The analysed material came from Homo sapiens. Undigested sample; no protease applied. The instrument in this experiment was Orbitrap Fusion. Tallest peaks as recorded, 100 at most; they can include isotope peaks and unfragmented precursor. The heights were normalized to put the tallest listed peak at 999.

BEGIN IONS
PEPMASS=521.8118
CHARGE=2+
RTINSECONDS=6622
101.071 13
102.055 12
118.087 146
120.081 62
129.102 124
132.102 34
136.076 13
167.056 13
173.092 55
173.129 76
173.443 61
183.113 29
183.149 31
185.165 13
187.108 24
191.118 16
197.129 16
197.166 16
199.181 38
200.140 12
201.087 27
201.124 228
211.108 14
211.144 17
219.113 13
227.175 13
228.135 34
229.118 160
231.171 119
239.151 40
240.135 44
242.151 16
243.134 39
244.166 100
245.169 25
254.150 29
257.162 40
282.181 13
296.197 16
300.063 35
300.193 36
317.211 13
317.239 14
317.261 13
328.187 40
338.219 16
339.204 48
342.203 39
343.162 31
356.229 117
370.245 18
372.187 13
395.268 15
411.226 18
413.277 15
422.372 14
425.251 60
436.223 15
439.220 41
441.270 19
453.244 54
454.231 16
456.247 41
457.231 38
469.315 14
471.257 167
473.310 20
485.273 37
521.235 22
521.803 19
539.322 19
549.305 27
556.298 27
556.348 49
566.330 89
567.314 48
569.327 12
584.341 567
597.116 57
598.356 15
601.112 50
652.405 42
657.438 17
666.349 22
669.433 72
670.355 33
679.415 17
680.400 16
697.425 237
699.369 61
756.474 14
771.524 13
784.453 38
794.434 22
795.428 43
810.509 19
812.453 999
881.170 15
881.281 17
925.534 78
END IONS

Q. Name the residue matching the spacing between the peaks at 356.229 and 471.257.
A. A residue mass of 115.027, that of aspartate (D), matches the observed gap of 115.028.

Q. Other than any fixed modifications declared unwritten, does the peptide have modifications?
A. No.

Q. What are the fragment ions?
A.
118.087 y1
231.171 y2
257.162 b2
356.229 b3
471.257 b4
584.341 b5
697.425 b6
812.453 b7
925.534 b8
328.187 y3-H2O
441.270 y4-H2O
239.151 b2-H2O
240.135 b2-NH3
338.219 b3-H2O
339.204 b3-NH3
453.244 b4-H2O
454.231 b4-NH3
566.330 b5-H2O
567.314 b5-NH3
679.415 b6-H2O
680.400 b6-NH3
795.428 b7-NH3
556.348 a5
669.433 a6
784.453 a7
199.181 int(LI-CO)
200.140 int(QV-CO)
201.124 int(DL-CO)
227.175 int(LI)
228.135 int(QV)
229.118 int(DL)
342.203 int(DLI)
343.162 int(QVD)
456.247 int(QVDL)
457.231 int(DLID)
101.071 immonium Q

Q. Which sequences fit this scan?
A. KQVDLIDLV
Conf.: almost certain

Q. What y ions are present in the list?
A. y1 and y2.